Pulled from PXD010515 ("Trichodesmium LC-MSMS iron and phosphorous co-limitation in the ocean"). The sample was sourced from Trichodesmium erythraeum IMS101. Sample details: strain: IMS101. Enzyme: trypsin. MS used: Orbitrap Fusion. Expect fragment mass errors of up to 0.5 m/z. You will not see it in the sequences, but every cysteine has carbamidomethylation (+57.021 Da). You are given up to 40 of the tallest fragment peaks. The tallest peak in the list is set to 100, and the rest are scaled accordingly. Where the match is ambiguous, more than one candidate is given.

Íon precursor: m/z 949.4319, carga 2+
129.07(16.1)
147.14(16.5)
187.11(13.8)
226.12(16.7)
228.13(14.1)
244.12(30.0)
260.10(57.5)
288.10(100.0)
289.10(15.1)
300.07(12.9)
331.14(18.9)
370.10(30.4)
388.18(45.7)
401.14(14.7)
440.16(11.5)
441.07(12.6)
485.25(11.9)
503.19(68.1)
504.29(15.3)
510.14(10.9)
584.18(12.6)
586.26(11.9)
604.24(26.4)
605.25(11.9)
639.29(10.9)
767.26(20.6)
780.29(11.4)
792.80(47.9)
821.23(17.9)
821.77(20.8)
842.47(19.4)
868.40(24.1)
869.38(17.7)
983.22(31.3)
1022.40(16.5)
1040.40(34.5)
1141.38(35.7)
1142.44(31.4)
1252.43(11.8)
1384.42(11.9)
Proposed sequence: TWLNNQTGDTYTN(deam)GSPK (prob. 99%)
Formula: C81H120N22O31; Calculated monoisotopic mass: 1896.8490 Da; Source protein: Uncharacterized protein (Tery_2238, Q112V7); Protein's organism: Trichodesmium erythraeum; Precursor neutral mass: 1896.849 Da; Order not shown by the fragments: T1-W2, N4-Q6
Peak identities:
147.14,y1
244.12,y2
331.14,y3
388.18,y4
503.19,y5
604.24,y6
767.26,y7
868.40,y8
983.22,y9
1040.40,y10
1141.38,y11
288.10,b2
401.14,b3
129.07,y1-H2O
226.12,y2-H2O
485.25,y5-H2O
586.26,y6-H2O
1022.40,y10-H2O
1252.43,y12-NH3
260.10,a2
504.29,y5+i
605.25,y6+i
1142.44,y11+i